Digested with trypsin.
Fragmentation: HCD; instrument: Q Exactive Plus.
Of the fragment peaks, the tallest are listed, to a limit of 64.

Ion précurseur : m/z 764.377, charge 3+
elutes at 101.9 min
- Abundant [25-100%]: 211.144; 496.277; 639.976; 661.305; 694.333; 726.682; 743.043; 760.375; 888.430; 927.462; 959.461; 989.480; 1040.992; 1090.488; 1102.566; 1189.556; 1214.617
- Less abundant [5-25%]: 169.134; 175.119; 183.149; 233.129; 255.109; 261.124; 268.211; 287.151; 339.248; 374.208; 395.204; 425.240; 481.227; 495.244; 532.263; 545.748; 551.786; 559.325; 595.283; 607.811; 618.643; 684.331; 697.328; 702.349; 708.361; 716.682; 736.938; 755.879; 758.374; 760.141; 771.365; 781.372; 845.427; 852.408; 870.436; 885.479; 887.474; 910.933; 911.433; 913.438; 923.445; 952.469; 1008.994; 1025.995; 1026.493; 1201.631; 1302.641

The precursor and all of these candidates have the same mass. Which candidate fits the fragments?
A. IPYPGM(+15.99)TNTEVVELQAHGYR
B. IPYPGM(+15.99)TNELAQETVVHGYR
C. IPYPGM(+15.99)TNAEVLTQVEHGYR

Candidate C.

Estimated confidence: confident
Explained peaks: [(175.119, "y1"), (183.149, "a2"), (211.144, "b2"), (233.129, "PY-CO internal"), (261.124, "PY internal"), (374.208, "b3"), (395.204, "y3"), (495.244, "y8++"), (532.263, "y4"), (551.786, "y9++"), (639.976, "y17+++"), (661.305, "y5"), (694.333, "y18+++"), (726.682, "y19+++"), (743.043, "prec-CH4SO+++"), (760.375, "y6"), (888.430, "y7"), (910.933, "y16++"), (911.433, "y16++ isotope"), (927.462, "y17-CH4SO++"), (959.461, "y17++"), (989.480, "y8"), (1008.994, "y18-CH4SO++"), (1026.493, "b10-CH4SO"), (1040.992, "y18++"), (1090.488, "b10"), (1102.566, "y9"), (1189.556, "b11"), (1201.631, "y10"), (1302.641, "b12")]